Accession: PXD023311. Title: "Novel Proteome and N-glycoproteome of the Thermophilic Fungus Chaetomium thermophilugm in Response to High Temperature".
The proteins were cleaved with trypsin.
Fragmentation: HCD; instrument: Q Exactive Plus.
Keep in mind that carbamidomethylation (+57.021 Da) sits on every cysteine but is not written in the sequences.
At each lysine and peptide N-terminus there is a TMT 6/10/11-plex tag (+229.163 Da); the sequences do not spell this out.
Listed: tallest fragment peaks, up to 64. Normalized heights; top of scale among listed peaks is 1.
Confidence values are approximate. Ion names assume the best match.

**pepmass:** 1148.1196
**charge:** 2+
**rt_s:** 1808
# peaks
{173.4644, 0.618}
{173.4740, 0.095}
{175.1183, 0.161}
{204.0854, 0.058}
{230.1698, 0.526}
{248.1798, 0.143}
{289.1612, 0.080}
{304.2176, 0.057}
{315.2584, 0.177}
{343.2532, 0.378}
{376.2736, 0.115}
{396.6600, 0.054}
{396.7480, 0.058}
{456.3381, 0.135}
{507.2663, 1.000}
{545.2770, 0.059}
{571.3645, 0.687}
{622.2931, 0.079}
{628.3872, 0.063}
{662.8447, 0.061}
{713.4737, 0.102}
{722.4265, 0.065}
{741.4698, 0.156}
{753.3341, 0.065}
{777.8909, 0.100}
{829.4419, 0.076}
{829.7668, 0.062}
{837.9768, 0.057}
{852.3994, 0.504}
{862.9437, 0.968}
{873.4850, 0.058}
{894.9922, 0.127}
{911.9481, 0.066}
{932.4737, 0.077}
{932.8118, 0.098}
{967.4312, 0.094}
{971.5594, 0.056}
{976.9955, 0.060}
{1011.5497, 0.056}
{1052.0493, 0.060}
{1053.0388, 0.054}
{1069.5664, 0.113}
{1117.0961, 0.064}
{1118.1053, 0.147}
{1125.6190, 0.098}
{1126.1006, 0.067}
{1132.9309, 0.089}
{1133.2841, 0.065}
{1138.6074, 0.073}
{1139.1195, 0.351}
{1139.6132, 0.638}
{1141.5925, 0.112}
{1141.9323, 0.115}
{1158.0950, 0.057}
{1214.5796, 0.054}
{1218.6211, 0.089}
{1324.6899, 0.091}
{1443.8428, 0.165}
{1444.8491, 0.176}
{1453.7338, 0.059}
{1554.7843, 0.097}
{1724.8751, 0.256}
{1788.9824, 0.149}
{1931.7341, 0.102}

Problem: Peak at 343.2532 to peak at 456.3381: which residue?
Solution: The match is leucine or isoleucine (L/I): gap 113.0849, residue mass 113.0841.

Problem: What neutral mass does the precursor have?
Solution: Applying (m/z − 1.00728) × 2 yields 2294.225 Da.

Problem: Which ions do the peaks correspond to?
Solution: [(175.12, "y1"), (289.16, "y2"), (507.27, "y4"), (622.29, "y5"), (753.33, "y6"), (852.40, "y7"), (967.43, "y8"), (1324.69, "y9"), (662.84, "y9²⁺"), (1453.73, "y10"), (1554.78, "y11"), (777.89, "y11²⁺"), (1724.88, "y13"), (862.94, "y13²⁺"), (977.00, "y15²⁺"), (343.25, "b1"), (456.34, "b2"), (571.36, "b3"), (628.39, "b4"), (741.47, "b5"), (971.56, "b7"), (1443.84, "b9"), (722.43, "b9²⁺"), (1788.98, "b12"), (894.99, "b12²⁺"), (911.95, "y14-NH3²⁺"), (315.26, "a1"), (713.47, "a5"), (1139.12, "precursor-H2O²⁺"), (1139.61, "precursor-NH3²⁺"), (230.17, "cleaved tag"), (1444.85, "b9+i")]

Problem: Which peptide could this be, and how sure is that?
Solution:
1. IIDGITEKDVMDFANR, very high, 99%